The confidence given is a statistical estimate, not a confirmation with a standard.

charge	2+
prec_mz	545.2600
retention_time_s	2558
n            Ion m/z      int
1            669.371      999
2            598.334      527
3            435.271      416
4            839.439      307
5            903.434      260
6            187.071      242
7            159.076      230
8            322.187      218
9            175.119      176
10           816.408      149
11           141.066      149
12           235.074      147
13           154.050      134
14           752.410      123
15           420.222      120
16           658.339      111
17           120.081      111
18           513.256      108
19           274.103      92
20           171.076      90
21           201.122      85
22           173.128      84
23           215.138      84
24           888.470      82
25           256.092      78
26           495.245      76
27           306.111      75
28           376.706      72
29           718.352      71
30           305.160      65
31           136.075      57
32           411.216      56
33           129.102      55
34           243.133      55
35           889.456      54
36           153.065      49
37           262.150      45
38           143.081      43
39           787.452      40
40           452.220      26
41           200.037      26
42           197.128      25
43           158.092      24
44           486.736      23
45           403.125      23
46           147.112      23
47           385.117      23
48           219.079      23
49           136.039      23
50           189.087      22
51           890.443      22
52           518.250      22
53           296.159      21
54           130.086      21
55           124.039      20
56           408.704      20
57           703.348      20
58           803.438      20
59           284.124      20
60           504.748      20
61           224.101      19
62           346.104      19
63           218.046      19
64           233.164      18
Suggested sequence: GESM(ox)AYLFR (fairly confident, 90%)
Mods: oxidation on M4; Elemental formula: C48H72N12O15S; Theoretical neutral mass: 1088.4961 Da; Share of listed intensity explained: 72%; Bond coverage: 7 of 8; Protein: Phosphoribosyl pyrophosphate synthase-associated protein 1 (PRPSAP1, Q14558); Protein's organism: Homo sapiens; Observed mass: 1088.505 Da
Fragment matches: 120.081 is immonium F | 136.075 is immonium Y | 158.092 is y1-NH3 | 159.076 is a2 | 175.119 is y1 | 187.071 is b2 | 219.079 is internal M(ox)A | 235.074 is internal SM(ox) | 256.092 is b3-H2O | 274.103 is b3 | 305.160 is y2-NH3 | 306.111 is internal SM(ox)A | 322.187 is y2 | 376.706 is y6-CH4SO²⁺ | 403.125 is b4-H2O | 408.704 is y6²⁺ | 420.222 is y7-CH4SO²⁺ | 435.271 is y3 | 452.220 is y7²⁺ | 513.256 is p-CH4SO²⁺ | 598.334 is y4 | 669.371 is y5 | 752.410 is y6-CH4SO | 816.408 is y6 | 839.439 is y7-CH4SO | 903.434 is y7

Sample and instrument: The biological material was derived from Homo sapiens. The experiment used HCD for fragmentation.